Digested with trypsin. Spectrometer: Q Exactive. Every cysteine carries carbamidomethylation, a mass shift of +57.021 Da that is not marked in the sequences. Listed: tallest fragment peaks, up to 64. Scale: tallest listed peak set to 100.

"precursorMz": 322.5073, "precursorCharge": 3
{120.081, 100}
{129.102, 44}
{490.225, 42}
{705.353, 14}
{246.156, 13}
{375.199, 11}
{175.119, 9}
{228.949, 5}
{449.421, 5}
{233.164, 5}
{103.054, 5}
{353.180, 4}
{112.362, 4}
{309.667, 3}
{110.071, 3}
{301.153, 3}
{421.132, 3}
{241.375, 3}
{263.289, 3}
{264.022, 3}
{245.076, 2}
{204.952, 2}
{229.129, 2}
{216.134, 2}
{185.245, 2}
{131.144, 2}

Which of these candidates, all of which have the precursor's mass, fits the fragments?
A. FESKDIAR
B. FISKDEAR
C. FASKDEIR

B

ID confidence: 99%
Peak annotations:
Imm-F	120.081
y1+	175.119
internal SK	216.134
y2-NH3+	229.129
a2+	233.164
internal DE	245.076
y2+	246.156
y5-NH3++	301.153
y5++	309.667
y6++	353.180
y3+	375.199
y4+	490.225
y6+	705.353